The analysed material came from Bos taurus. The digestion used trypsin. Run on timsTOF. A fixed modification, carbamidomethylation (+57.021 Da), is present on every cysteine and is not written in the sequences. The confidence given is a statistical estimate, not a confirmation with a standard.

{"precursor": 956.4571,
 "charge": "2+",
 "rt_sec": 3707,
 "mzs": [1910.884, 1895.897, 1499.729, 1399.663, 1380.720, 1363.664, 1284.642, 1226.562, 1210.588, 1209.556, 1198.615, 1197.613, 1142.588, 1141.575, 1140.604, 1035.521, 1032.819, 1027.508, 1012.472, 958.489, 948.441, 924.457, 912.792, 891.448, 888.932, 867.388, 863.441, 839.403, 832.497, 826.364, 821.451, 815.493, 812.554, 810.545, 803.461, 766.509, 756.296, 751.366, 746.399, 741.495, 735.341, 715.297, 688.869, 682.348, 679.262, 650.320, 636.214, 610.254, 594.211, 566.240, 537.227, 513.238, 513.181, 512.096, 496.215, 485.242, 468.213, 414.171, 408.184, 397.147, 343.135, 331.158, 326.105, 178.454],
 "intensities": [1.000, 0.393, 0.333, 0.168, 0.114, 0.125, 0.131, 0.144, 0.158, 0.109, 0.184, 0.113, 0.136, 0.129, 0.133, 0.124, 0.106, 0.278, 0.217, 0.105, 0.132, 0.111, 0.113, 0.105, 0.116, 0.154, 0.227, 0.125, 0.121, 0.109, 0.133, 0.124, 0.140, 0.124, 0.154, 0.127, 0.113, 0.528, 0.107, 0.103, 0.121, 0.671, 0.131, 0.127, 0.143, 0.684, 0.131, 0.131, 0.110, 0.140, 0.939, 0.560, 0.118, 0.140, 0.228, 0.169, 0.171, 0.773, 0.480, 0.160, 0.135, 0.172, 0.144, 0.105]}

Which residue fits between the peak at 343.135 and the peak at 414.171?
Between the peaks lies a gap of 71.036, matching alanine (A), for which the residue mass is 71.037.

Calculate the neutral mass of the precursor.
The m/z less the proton mass (1.00728), all multiplied by 2, is 1910.900 Da.

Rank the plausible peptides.
NNNAVDSGIYLTIEM[+15.9949]NK
Reliability: 99%

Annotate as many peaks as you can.
326.105 b3-NH3, 343.135 b3, 397.147 b4-NH3, 408.184 y3, 414.171 b4, 485.242 a5, 496.215 b5-NH3, 513.238 b5, 537.227 y4, 610.254 b6-H2O, 650.320 y5, 715.297 b7, 751.366 y6, 867.388 b9-H2O, 924.457 parent-CH4SO 2+, 1027.508 y8, 1140.604 y9, 1197.613 y10, 1284.642 y11, 1399.663 y12

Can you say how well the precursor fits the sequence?
The error is -2.5 ppm, given a calculated m/z of 956.4595.

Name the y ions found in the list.
y3, y4, y5, y6, y8, y9, y10, y11 and y12.

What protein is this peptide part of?
Calcium-transporting ATPase (ATP2B1, A0A3Q1ND98), residues 1215 to 1231; the same sequence is also encoded elsewhere (other genes: 1).